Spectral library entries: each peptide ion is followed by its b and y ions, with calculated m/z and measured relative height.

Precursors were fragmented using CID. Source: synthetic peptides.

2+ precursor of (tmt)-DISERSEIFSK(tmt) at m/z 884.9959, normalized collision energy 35
345.197 / 0.03 <b1>
376.276 / 0.05 <y1>
458.281 / 0.02 <b2>
463.308 / 0.05 <y2>
548.322 / 0.07 <y7 2+>
610.376 / 0.07 <y3>
656.359 / 0.03 <y9 2+>
674.356 / 0.06 <b4>
697.362 / 0.02 <b10 2+>
712.901 / 1.00 <y10 2+>
723.460 / 0.10 <y4>
830.457 / 0.04 <b5>
852.503 / 0.09 <y5>
939.535 / 0.09 <y6>
1046.532 / 0.07 <b7>
1095.636 / 0.06 <y7>
1159.616 / 0.03 <b8>
1306.684 / 0.03 <b9>
1311.711 / 0.02 <y9>
1393.716 / 0.03 <b10>
1424.795 / 0.03 <y10>

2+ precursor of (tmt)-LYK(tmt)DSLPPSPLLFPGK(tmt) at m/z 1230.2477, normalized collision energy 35
376.276 / 0.05 <y1>
433.297 / 0.02 <y2>
506.318 / 0.01 <b2>
530.350 / 0.51 <y3>
677.418 / 0.20 <y4>
730.432 / 0.02 <b9 2+>
790.502 / 0.08 <y5>
835.500 / 0.06 <b11 2+>
863.576 / 0.06 <b3>
892.042 / 0.05 <b12 2+>
903.586 / 0.01 <y6>
965.576 / 0.07 <b13 2+>
977.593 / 0.05 <y14 2+>
978.602 / 0.44 <b4>
1000.639 / 0.17 <y7>
1014.103 / 0.01 <b14 2+>
1042.613 / 0.03 <b15 2+>
1059.124 / 0.06 <y15 2+>
1065.635 / 0.17 <b5>
1087.671 / 0.08 <y8>
1178.719 / 1.00 <b6>
1184.724 / 0.07 <y9>
1275.771 / 0.05 <b7>
1281.777 / 1.00 <y10>
1394.861 / 0.04 <y11>
1459.856 / 0.12 <b9>
1481.893 / 0.25 <y12>
1596.920 / 0.04 <y13>
1669.993 / 0.06 <b11>
1783.077 / 0.15 <b12>
1930.145 / 0.37 <b13>

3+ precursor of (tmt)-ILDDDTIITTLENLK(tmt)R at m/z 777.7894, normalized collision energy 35
323.234 / 0.05 <y3 2+>
343.254 / 0.18 <b1>
380.256 / 0.20 <y4 2+>
444.777 / 0.02 <y5 2+>
456.338 / 0.14 <b2>
501.319 / 0.10 <y6 2+>
532.377 / 0.02 <y2>
551.843 / 0.04 <y7 2+>
571.365 / 0.43 <b3>
602.367 / 0.11 <y8 2+>
645.461 / 0.01 <y3>
658.909 / 0.25 <y9 2+>
686.392 / 0.30 <b4>
715.451 / 0.12 <y10 2+>
759.504 / 0.70 <y4>
765.974 / 0.48 <y11 2+>
801.419 / 0.30 <b5>
823.488 / 0.31 <y12 2+>
881.001 / 1.00 <y13 2+>
888.546 / 0.14 <y5>
902.467 / 0.35 <b6>
938.515 / 0.29 <y14 2+>
995.057 / 0.75 <y15 2+>
1001.630 / 0.11 <y6>
1015.551 / 0.33 <b7>
1079.125 / 0.29 <b15 2+>
1102.678 / 0.07 <y7>
1128.635 / 0.12 <b8>
1203.726 / 0.16 <y8>
1229.683 / 0.02 <b9>
1316.810 / 0.11 <y9>
1572.857 / 0.05 <b12>
1686.900 / 0.01 <b13>

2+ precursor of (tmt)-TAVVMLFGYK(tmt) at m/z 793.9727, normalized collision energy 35
331.218 / 0.19 <b1>
376.276 / 0.50 <y1>
402.255 / 0.44 <b2>
428.760 / 0.01 <y5 2+>
501.323 / 0.71 <b3>
539.339 / 0.23 <y2>
593.349 / 0.02 <y8 2+>
596.361 / 0.76 <y3>
600.392 / 0.76 <b4>
628.867 / 0.07 <y9 2+>
731.432 / 0.75 <b5>
743.429 / 1.00 <y4>
844.516 / 0.78 <b6>
856.513 / 0.57 <y5>
987.553 / 0.81 <y6>
991.585 / 0.42 <b7>
1048.606 / 0.18 <b8>
1086.622 / 0.80 <y7>
1185.690 / 0.28 <y8>
1211.670 / 0.15 <b9>
1256.727 / 0.25 <y9>

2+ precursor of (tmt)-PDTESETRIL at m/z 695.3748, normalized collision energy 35
245.186 / 0.01 <y2>
401.287 / 0.03 <y3>
442.250 / 0.81 <b2>
502.335 / 1.00 <y4>
532.267 / 0.01 <y9 2+>
543.298 / 0.11 <b3>
573.285 / 0.95 <b8 2+>
629.827 / 0.67 <b9 2+>
631.377 / 0.07 <y5>
672.340 / 0.59 <b4>
718.409 / 0.30 <y6>
759.372 / 0.14 <b5>
847.452 / 0.06 <y7>
888.415 / 0.99 <b6>
948.500 / 0.82 <y8>
989.462 / 0.07 <b7>
1063.527 / 0.04 <y9>

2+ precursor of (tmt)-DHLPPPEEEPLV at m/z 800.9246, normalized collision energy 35
328.223 / 0.15 <y3>
345.197 / 0.05 <b1>
482.256 / 0.20 <b2>
572.795 / 0.15 <b8 2+>
595.340 / 1.00 <b3>
628.830 / 0.10 <y11 2+>
637.317 / 0.50 <b9 2+>
685.843 / 0.50 <b10 2+>
692.393 / 0.15 <b4>
742.385 / 0.75 <b11 2+>
909.456 / 0.15 <y8>
1006.509 / 0.70 <y9>
1015.541 / 0.10 <b7>
1144.584 / 0.10 <b8>
1273.626 / 0.45 <b9>

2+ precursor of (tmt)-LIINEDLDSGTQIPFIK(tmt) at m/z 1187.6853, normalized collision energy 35
343.254 / 0.03 <b1>
376.276 / 0.12 <y1>
456.338 / 0.09 <b2>
489.360 / 0.07 <y2>
569.422 / 0.08 <b3>
636.428 / 0.03 <y3>
683.465 / 0.07 <b4>
733.481 / 1.00 <y4>
812.508 / 0.09 <b5>
846.565 / 0.10 <y5>
927.535 / 0.28 <b6>
974.624 / 0.04 <y6>
1040.619 / 0.11 <b7>
1075.671 / 0.05 <y7>
1132.693 / 0.08 <y8>
1155.646 / 0.45 <b8>
1219.725 / 0.28 <y9>
1242.678 / 0.07 <b9>
1299.699 / 0.04 <b10>
1334.752 / 0.09 <y10>
1400.747 / 0.06 <b11>
1447.836 / 0.15 <y11>
1528.806 / 0.21 <b12>
1562.863 / 0.07 <y12>
1641.890 / 0.53 <b13>
1691.905 / 0.02 <y13>
1805.948 / 0.05 <y14>
1886.011 / 0.02 <b15>
1919.032 / 0.03 <y15>
1999.095 / 0.06 <b16>

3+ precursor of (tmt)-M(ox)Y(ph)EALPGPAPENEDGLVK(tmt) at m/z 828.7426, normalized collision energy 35
323.228 / 0.02 <y4 2+>
376.276 / 0.07 <y1>
377.206 / 0.01 <b1>
475.344 / 0.05 <y2>
588.428 / 0.01 <y3>
615.332 / 0.11 <y9 2+>
645.450 / 0.02 <y4>
699.377 / 0.05 <y11 2+>
727.888 / 0.02 <y12 2+>
749.278 / 0.02 <b3>
760.477 / 0.03 <y5>
776.414 / 1.00 <y13 2+>
820.315 / 0.08 <b4>
889.519 / 0.02 <y6>
933.399 / 0.57 <b5>
1003.562 / 0.02 <y7>
1087.473 / 0.02 <b7>
1229.657 / 0.07 <y9>
1255.563 / 0.07 <b9>

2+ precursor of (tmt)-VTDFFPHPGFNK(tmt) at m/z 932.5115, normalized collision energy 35
329.239 / 0.05 <b1>
376.276 / 0.04 <y1>
430.286 / 0.03 <b2>
490.319 / 0.04 <y2>
513.290 / 0.01 <y7 2+>
545.313 / 0.46 <b3>
637.387 / 0.05 <y3>
660.359 / 0.03 <y9 2+>
692.382 / 0.26 <b4>
694.409 / 0.09 <y4>
717.872 / 0.01 <y10 2+>
744.877 / 0.03 <b11 2+>
768.396 / 0.04 <y11 2+>
791.461 / 1.00 <y5>
839.450 / 0.50 <b5>
936.503 / 0.03 <b6>
1025.573 / 0.50 <y7>
1073.562 / 0.38 <b7>
1172.641 / 0.08 <y8>
1227.636 / 0.01 <b9>
1319.710 / 0.27 <y9>
1374.704 / 0.02 <b10>
1434.737 / 0.03 <y10>
1488.747 / 0.02 <b11>
1535.784 / 0.07 <y11>

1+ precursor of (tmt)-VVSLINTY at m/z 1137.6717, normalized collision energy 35
329.239 / 0.10 <b1>
428.307 / 0.21 <b2>
515.339 / 0.26 <b3>
628.423 / 0.77 <b4>
741.507 / 1.00 <b5>
809.440 / 0.09 <y7>
855.550 / 0.70 <b6>
956.598 / 0.49 <b7>

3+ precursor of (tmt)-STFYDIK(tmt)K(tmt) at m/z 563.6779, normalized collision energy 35
317.202 / 0.02 <b1>
367.270 / 0.02 <y2 2+>
376.276 / 0.05 <y1>
418.250 / 0.01 <b2>
423.812 / 1.00 <y3 2+>
481.326 / 0.03 <y4 2+>
565.318 / 0.01 <b3>
636.392 / 0.03 <y6 2+>
657.379 / 0.06 <b7 2+>
686.916 / 0.04 <y7 2+>
728.382 / 0.02 <b4>
733.534 / 0.01 <y2>
843.409 / 0.31 <b5>

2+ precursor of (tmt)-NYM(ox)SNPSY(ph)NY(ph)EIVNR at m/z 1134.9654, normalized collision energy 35
344.213 / 0.25 <b1>
388.230 / 0.17 <y3>
494.218 / 0.09 <y7 2+>
501.314 / 0.24 <y4>
507.276 / 0.16 <b2>
615.733 / 0.05 <y8 2+>
630.357 / 0.20 <y5>
654.312 / 0.28 <b3>
659.249 / 0.11 <y9 2+>
707.776 / 0.09 <y10 2+>
741.344 / 0.27 <b4>
764.797 / 0.28 <y11 2+>
808.313 / 0.09 <y12 2+>
855.387 / 1.00 <b5>
873.387 / 0.34 <y6>
881.831 / 0.07 <y13 2+>
952.440 / 0.09 <b6>
963.362 / 0.16 <y14 2+>
987.430 / 0.20 <y7>
1039.472 / 0.27 <b7>
1230.459 / 0.17 <y8>
1282.501 / 0.08 <b8>
1317.491 / 0.42 <y9>
1396.544 / 0.13 <b9>
1414.544 / 0.52 <y10>
1528.587 / 0.14 <y11>
1615.619 / 0.18 <y12>
1639.574 / 0.05 <b10>
1762.654 / 0.06 <y13>
1768.616 / 0.05 <b11>
1881.701 / 0.02 <b12>
1925.718 / 0.08 <y14>
1980.769 / 0.04 <b13>